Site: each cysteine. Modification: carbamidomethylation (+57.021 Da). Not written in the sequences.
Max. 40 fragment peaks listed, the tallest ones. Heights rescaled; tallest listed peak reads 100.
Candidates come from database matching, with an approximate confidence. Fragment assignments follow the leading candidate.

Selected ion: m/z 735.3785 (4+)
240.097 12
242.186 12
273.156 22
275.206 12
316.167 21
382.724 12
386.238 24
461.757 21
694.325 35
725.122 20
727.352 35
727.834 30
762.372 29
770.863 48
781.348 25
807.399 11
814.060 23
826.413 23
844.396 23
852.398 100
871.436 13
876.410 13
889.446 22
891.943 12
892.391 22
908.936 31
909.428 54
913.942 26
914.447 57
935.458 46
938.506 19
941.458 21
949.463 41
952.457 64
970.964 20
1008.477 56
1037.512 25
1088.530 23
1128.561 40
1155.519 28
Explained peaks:
internal KL: 242.19
b2+: 273.16
y2+: 275.21
b6++: 382.72
b3+: 386.24
b8++: 461.76
y12++: 727.35
y13++: 770.86
y21+++: 814.06
y14++: 852.40
y23+++: 889.45
y15++: 908.94
y16++: 952.46
y18++: 1037.51
y9+: 1128.56
Assignment: [Carbamyl]-TKLLHQTGLSLYSTSHGFYEEEVKK
Match confidence: very high, 98%
Alternative assignments: none in contention
Modifications: carbamylation on the N-terminus | Elemental formula: C132H204N34O42 | Monoisotopic mass: 2937.4872 Da | Error: -0.8 ppm | Share of listed intensity explained: 42% | Cleavages seen: 13 of 24 | Species: Homo sapiens | Neutral mass: 2937.485 Da

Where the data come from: Material from Homo sapiens was analysed. Experimental condition: strain: LoVo. The peptides result from digestion with trypsin. These are HCD spectra.